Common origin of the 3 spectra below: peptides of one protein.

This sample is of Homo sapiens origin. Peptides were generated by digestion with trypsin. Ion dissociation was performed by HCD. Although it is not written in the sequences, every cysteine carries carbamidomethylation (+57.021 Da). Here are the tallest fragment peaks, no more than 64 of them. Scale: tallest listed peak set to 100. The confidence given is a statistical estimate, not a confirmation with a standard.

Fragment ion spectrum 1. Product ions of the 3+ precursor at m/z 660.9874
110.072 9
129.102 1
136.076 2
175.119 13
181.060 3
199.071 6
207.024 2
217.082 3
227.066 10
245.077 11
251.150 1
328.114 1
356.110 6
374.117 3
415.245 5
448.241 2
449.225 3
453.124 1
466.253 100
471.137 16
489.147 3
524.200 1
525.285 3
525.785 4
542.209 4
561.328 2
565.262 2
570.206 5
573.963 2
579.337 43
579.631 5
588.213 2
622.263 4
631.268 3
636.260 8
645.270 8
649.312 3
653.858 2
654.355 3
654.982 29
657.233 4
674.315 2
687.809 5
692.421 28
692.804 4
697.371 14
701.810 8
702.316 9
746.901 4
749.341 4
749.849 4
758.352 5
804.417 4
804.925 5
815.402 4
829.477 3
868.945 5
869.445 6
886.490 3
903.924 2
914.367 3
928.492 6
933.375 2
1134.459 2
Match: EDEDVSKEYGHLLPGHR
Reliability: confident, 99%
What each peak is: 175.119 is y1; 466.253 is y4; 579.337 is y5; 692.421 is y6; 829.477 is y7; 415.245 is y7++; 886.490 is y8; 525.285 is y9++; 653.858 is y11++; 697.371 is y12++; 746.901 is y13++; 804.417 is y14++; 868.945 is y15++; 579.631 is y15+++; 245.077 is b2; 374.117 is b3; 489.147 is b4; 588.213 is b5; 645.270 is b11++; 701.810 is b12++; 758.352 is b13++; 903.924 is b16++; 448.241 is y4-H2O; 449.225 is y4-NH3; 227.066 is b2-H2O; 356.110 is b3-H2O; 471.137 is b4-H2O; 570.206 is b5-H2O; 657.233 is b6-H2O; 914.367 is b8-H2O; 1134.459 is b10-H2O; 636.260 is b11-H2O++; 692.804 is b12-H2O++; 749.341 is b13-H2O++; 749.849 is b13-NH3++; 217.082 is a2; 654.982 is precursor-H2O+++; 251.150 is int HL; 110.072 is immonium H; 136.076 is immonium Y; 654.355 is y11++ isotope; 702.316 is b12++ isotope; 804.925 is y14++ isotope; 869.445 is y15++ isotope

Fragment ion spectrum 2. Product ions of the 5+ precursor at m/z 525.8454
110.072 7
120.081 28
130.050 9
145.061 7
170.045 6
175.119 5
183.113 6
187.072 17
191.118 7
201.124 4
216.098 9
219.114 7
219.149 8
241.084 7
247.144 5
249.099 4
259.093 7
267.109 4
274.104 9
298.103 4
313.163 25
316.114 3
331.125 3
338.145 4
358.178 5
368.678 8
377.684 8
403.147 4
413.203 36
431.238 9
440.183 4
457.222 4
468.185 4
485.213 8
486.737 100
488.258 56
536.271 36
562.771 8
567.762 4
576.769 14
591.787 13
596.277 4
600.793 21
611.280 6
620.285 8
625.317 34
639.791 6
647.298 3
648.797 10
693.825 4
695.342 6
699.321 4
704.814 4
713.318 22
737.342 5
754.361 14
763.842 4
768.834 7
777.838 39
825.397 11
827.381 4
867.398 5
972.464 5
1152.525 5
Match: SQDHKVGDEGVSGEEVFAEHGGQAR
Reliability: confident, 99%
What each peak is: 175.119 is y1; 431.238 is y4; 488.258 is y5; 625.317 is y6; 313.163 is y6++; 754.361 is y7; 377.684 is y7++; 825.397 is y8; 413.203 is y8++; 972.464 is y9; 486.737 is y9++; 536.271 is y10++; 600.793 is y11++; 693.825 is y13++; 737.342 is y14++; 216.098 is b2; 331.125 is b3; 468.185 is b4; 596.277 is b5; 695.342 is b6; 867.398 is b8; 1152.525 is b11; 576.769 is b11++; 620.285 is b12++; 648.797 is b13++; 713.318 is b14++; 777.838 is b15++; 368.678 is y7-H2O++; 591.787 is y11-H2O++; 567.762 is b11-H2O++; 611.280 is b12-H2O++; 639.791 is b13-H2O++; 768.834 is b15-H2O++; 145.061 is int SG; 187.072 is int EG; 191.118 is int FA-CO; 219.114 is int FA; 219.149 is int VF-CO; 241.084 is int EE-H2O; 247.144 is int VF; 249.099 is int EH-H2O; 259.093 is int EE; 267.109 is int EH; 274.104 is int SGE; 298.103 is int GEE-H2O; 316.114 is int GEE; 338.145 is int AEH; 403.147 is int SGEE; 485.213 is int FAEH; 110.072 is immonium H; 120.081 is immonium F

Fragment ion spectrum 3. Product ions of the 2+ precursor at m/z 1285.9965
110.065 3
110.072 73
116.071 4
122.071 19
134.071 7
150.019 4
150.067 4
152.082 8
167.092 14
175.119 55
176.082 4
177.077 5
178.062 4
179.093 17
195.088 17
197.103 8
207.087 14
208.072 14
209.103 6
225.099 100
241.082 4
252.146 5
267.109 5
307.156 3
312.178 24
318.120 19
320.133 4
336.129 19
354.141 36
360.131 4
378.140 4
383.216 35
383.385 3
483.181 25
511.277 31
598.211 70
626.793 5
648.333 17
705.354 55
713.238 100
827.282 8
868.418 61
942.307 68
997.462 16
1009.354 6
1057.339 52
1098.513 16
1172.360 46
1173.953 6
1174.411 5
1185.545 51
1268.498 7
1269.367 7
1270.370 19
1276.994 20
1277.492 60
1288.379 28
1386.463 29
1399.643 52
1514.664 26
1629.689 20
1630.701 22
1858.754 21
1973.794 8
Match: SHEEDDNDDDDVSTEYGHQAHR
Reliability: confident, 99%
What each peak is: 175.119 is y1; 312.178 is y2; 383.216 is y3; 511.277 is y4; 648.333 is y5; 705.354 is y6; 868.418 is y7; 997.462 is y8; 1098.513 is y9; 1185.545 is y10; 1399.643 is y12; 1514.664 is y13; 1629.689 is y14; 1858.754 is y16; 1973.794 is y17; 1173.953 is y20++; 225.099 is b2; 354.141 is b3; 483.181 is b4; 598.211 is b5; 713.238 is b6; 827.282 is b7; 942.307 is b8; 1057.339 is b9; 1172.360 is b10; 1386.463 is b12; 207.087 is b2-H2O; 336.129 is b3-H2O; 1270.370 is b11-NH3; 197.103 is a2; 1276.994 is precursor-H2O++; 1277.492 is precursor-NH3++; 167.092 is int GH-CO; 195.088 is int GH; 209.103 is int AH; 267.109 is int HE; 110.072 is immonium H; 1630.701 is y14 isotope

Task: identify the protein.
Sarcoplasmic reticulum histidine-rich calcium-binding protein (HRC, P23327).

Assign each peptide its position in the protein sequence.
EDEDVSKEYGHLLPGHR (91-107), SQDHKVGDEGVSGEEVFAEHGGQAR (108-132), SHEEDDNDDDDVSTEYGHQAHR (299-320).

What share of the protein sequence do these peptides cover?
64 out of 699 residues (9%).